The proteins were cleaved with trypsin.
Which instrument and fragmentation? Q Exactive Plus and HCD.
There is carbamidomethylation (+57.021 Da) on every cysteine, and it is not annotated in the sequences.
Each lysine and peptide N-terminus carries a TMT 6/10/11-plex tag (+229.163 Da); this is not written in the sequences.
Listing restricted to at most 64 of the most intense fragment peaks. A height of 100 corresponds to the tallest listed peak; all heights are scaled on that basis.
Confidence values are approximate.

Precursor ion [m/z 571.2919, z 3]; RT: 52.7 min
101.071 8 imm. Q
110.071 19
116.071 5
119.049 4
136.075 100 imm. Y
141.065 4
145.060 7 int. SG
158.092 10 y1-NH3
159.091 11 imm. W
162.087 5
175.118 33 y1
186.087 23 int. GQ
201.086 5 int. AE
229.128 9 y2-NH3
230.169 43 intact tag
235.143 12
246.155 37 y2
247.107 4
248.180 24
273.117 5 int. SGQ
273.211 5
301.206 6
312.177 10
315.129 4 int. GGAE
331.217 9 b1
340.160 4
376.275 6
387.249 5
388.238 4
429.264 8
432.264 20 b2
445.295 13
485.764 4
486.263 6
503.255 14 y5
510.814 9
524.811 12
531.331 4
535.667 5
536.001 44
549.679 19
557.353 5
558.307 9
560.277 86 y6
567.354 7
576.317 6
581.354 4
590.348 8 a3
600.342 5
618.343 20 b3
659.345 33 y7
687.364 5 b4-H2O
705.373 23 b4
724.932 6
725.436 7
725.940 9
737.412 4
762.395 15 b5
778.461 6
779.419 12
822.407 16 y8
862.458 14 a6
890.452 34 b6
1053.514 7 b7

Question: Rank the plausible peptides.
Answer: TTWSGQYVGGAEAR (prob. 99%)

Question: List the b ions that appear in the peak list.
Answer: b1, b2, b3, b4, b5, b6 and b7.

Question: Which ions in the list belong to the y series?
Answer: y1, y2, y5, y6, y7 and y8.

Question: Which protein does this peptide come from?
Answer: Streptavidin (P22629, Streptomyces avidinii), residues 114 to 127.

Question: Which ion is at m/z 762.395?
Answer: The ion observed at m/z 762.395 is b5. It represents the first 5 residues (TTWSG), charge 1+.